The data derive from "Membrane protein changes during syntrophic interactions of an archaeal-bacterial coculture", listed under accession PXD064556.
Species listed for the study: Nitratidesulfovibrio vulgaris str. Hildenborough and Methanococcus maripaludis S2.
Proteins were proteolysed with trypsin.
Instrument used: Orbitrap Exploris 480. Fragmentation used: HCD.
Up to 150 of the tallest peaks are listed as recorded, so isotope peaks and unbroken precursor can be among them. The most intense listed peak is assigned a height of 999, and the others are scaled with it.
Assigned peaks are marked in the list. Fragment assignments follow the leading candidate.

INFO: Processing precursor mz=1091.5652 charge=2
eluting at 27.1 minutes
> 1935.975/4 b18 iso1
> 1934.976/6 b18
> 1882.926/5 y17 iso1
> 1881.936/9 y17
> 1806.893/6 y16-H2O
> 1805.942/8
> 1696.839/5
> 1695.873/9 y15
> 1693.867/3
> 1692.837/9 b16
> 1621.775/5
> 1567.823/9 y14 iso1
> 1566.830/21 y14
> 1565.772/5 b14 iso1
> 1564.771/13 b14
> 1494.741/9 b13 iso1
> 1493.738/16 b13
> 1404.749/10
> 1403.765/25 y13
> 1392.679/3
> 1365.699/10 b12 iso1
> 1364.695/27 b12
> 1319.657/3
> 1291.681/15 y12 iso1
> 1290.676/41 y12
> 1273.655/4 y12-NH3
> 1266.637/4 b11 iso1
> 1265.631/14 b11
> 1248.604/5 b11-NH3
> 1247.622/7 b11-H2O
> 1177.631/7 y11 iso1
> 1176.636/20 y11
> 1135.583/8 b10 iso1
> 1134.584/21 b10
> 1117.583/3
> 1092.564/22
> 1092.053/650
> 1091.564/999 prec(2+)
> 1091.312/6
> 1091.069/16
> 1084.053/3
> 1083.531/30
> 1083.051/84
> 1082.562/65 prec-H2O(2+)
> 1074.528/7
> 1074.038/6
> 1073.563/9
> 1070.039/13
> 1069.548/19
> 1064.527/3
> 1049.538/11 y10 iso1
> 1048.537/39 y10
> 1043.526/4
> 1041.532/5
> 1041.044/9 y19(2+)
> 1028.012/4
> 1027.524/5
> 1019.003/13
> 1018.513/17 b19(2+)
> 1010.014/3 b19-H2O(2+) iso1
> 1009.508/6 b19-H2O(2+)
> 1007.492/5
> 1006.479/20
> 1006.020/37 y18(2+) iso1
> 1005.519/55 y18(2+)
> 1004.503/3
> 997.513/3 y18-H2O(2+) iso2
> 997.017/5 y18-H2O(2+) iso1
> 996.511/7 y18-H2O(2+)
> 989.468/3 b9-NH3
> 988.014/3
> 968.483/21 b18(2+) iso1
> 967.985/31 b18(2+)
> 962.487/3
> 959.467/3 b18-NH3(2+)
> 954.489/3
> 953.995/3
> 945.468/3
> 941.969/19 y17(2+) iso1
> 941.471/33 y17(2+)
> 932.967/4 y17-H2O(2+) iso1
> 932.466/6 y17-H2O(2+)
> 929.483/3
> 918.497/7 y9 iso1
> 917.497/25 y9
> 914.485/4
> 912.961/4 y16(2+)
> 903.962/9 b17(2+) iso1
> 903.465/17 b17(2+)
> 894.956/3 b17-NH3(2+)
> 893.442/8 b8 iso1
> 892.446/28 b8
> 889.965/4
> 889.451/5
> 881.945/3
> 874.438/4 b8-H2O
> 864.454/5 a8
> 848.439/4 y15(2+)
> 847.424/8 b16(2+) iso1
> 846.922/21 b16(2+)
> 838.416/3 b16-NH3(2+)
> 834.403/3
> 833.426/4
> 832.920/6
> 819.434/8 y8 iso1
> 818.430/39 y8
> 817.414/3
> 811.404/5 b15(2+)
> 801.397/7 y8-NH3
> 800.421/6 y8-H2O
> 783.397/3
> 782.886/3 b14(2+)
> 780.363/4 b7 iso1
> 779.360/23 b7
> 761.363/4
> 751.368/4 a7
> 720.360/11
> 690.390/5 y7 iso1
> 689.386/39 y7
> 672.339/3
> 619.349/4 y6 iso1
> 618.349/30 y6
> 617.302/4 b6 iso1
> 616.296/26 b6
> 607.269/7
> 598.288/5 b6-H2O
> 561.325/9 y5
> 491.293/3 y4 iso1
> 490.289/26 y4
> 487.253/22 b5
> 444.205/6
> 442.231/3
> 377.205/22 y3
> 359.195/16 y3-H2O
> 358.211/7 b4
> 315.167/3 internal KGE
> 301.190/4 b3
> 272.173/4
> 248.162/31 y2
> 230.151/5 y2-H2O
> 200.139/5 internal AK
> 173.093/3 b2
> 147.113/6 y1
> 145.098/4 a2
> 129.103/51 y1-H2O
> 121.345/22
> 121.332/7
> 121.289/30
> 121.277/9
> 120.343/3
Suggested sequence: TAKGEEYLNKMVEAGALETK
How sure: 50%
Next best: TAKGEEYLNKMVEAGAIETK (confidence 50%)
These differ only by I and L, which have the same mass.
Measured neutral mass: 2181.116 Da